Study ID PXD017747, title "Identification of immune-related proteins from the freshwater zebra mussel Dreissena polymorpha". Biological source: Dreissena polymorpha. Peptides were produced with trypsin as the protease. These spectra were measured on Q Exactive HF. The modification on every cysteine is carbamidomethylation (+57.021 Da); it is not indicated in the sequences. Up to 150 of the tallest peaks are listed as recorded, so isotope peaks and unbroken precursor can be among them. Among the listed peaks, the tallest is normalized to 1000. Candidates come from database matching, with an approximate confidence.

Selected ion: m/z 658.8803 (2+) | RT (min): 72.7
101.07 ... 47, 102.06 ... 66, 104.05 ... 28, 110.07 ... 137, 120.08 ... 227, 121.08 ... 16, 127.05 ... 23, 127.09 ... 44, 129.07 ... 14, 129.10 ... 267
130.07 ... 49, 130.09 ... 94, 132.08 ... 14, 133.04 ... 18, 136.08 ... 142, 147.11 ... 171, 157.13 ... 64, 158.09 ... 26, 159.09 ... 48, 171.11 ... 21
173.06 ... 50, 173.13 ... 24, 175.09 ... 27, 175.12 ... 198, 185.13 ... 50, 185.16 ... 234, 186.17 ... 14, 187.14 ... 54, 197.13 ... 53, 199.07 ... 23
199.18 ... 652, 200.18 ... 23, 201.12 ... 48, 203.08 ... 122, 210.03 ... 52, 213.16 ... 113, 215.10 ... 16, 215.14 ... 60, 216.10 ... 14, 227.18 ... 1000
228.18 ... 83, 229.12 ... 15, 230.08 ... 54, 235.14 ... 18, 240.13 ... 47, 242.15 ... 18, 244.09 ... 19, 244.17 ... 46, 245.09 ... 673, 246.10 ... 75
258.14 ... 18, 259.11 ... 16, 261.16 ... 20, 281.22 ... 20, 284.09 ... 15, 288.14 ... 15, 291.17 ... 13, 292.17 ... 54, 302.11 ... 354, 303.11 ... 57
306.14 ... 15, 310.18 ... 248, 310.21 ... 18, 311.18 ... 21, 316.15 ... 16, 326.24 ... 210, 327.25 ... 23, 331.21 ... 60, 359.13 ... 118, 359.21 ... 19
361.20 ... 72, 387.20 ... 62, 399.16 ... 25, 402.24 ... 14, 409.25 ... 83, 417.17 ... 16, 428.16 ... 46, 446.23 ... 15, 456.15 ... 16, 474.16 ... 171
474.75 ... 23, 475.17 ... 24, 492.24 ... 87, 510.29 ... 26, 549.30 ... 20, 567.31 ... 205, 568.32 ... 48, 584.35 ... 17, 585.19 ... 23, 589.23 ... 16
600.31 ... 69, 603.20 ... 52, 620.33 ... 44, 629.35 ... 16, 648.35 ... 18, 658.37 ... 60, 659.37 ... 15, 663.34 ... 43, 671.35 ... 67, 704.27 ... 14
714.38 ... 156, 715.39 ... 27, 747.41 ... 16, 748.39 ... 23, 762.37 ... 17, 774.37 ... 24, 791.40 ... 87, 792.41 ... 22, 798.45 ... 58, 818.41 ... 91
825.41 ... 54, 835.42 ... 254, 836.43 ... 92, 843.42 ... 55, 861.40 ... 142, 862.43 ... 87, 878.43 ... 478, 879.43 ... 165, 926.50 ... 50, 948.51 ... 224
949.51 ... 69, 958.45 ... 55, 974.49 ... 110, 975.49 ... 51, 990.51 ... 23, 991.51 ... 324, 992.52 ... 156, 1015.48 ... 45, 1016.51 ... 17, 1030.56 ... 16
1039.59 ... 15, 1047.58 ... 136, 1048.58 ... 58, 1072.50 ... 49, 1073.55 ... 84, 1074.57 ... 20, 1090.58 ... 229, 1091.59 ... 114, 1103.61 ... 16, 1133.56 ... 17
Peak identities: b(2) = 227.18; a(2) = 199.18; y(6) = 878.43; y(7) = 991.51; y(8) = 1090.58; b(3) = 326.24; y(1) = 175.12; y(6)+i = 879.43; y(7)+i = 992.52; y(6)-NH3 = 861.40; y(8)+i = 1091.59; y(7)-NH3 = 974.49; y(5) = 791.40; y(3) = 492.24; y(8)-NH3 = 1073.55; b(2)+i = 228.18; y(2) = 361.20; internal SQK[Carbamyl] = 387.20; y(7)-NH3+i = 975.49; W immonium = 159.09; Q immonium = 101.07; y(4) = 663.34; M immonium = 104.05; y(1)-NH3 = 158.09; y(5)-NH3 = 774.37; a(2)+i = 200.18; b(3)+i = 327.25
Likeliest peptide: LLVISQK[Carbamyl]MWR, 0.90
Molecular formula: C60H101N17O14S; Theoretical neutral mass: 1315.7435 Da; Precursor error: +2.0 ppm; Intensity explained: 39%; Bonds covered: 8 of 9; Protein's organism: Dreissena polymorpha; Residues whose order the peaks leave open: none